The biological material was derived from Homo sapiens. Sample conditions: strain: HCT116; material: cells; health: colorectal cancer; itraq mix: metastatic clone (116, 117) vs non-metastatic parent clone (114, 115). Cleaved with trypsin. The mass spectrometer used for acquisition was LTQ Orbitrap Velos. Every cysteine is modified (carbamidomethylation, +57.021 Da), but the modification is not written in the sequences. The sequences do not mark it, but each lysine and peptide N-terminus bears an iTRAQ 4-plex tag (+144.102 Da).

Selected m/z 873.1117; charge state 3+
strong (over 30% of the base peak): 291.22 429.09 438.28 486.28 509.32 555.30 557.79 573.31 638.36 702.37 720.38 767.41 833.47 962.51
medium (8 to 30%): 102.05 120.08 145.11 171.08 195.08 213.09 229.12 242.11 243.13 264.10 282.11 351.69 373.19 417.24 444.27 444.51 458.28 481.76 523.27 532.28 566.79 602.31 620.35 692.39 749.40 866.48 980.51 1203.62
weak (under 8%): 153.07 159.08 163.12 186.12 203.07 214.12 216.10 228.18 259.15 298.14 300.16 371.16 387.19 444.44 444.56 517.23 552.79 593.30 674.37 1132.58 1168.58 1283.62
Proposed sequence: NNLSFIETSALDSTNVEEAFK (prob. 99%)
PTMs: only the fixed ones
Chemical formula: C109[13C]6H181N27[15N]2O40
Precursor mass error: -1.1 ppm
Matched intensity: 73%
Bond coverage: 15 of 20
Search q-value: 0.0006
Source protein: Ras-related protein Rab-11B (RAB11B, Q15907)
Location: 146-166
Taxon: Homo sapiens
Neutral mass: 2616.313 Da
Residues whose order the peaks leave open: T8-L11, D12-T14
Interpreted peaks:
291.22 → y1
438.28 → y2
509.32 → y3
638.36 → y4
767.41 → y5
866.48 → y6
980.51 → y7
1283.62 → y10
259.15 → b1
373.19 → b2
486.28 → b3
573.31 → b4
720.38 → b5
833.47 → b6
962.51 → b7
620.35 → y4-H2O
749.40 → y5-H2O
481.76 → y7-H2O 2+
532.28 → y8-H2O 2+
555.30 → b4-H2O
702.37 → b5-H2O
1132.58 → b9-H2O
1203.62 → b10-H2O
458.28 → a3
692.39 → a5
159.08 → SA internal
186.12 → NV-CO internal
203.07 → DS internal
214.12 → NV internal
216.10 → TN internal
229.12 → LD internal
243.13 → IE internal
300.16 → ALD internal
387.19 → SALD internal
102.05 → imm E
120.08 → imm F
145.11 → tag ion